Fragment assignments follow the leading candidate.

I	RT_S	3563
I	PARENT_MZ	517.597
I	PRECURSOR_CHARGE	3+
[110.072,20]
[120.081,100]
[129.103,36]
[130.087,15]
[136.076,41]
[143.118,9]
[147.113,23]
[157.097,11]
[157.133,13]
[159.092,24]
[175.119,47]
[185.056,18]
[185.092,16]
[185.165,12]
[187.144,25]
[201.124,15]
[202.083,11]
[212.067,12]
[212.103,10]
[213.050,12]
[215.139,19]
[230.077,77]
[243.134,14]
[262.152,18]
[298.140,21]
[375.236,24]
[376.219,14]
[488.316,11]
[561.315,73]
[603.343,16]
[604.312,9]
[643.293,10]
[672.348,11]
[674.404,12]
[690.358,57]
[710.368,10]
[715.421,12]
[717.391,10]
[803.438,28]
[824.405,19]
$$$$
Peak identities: immonium F 120.081, y1-H2O 129.103, y1 147.113, y5 603.343, b2 185.092, y1-NH3 130.087, y3 376.219, a2 157.097, b6 643.293
Putative peptide: SPTLDEFGTNLTQK
Confidence: probable, 90%
Close rivals: none
Monoisotopic mass: 1549.7624 Da
Share of listed intensity explained: 26%
Cleavages seen: 5 of 13
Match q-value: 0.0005
Species: Phaeocystis antarctica
Order taken from the database: S1-P2, T3-E6, F7-T9, N10-L11, T12-Q13

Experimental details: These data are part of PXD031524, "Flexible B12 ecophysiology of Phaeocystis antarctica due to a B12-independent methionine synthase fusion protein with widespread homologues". The biological source of the sample is Phaeocystis antarctica. Tryptic digests of culture proteins; trap and C18 reverse-phase nano-LC (140 min gradient) on a Q Exactive Orbitrap, data-dependent top-10 MS2, label-free. The protein sample was treated with trypsin for digestion. Data acquired on Q Exactive.